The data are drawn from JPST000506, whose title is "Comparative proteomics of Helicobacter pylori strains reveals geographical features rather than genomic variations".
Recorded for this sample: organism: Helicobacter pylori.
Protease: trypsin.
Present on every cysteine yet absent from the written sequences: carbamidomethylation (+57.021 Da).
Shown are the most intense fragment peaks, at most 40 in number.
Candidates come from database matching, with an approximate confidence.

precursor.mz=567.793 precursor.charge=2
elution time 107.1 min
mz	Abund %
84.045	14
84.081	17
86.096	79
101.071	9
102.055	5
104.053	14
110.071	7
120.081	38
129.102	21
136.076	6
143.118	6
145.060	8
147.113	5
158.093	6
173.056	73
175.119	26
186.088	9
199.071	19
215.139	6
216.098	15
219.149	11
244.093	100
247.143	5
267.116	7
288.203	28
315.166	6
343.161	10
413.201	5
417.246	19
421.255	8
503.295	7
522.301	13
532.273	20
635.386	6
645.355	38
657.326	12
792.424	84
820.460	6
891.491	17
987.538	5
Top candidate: DGAVFLDEIR (0.99)
Elemental formula: C50H79N13O17; Theoretical neutral mass: 1133.5717 Da; Bonds covered: 8 of 9; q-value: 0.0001; From protein: Orotidine 5'-phosphate decarboxylase (pyrF, P56155); Observed mass: 1133.571 Da
Ion assignments: 175.119 y1, 288.203 y2, 417.246 y3, 532.273 y4, 645.355 y5, 792.424 y6, 891.491 y7, 173.056 b2, 244.093 b3, 343.161 b4, 158.093 y1-NH3, 145.060 a2, 216.098 a3, 315.166 a4, 219.149 internal VF-CO, 247.143 internal VF, 84.045 imm. E-H2O, 86.096 imm. L/I, 102.055 imm. E, 120.081 imm. F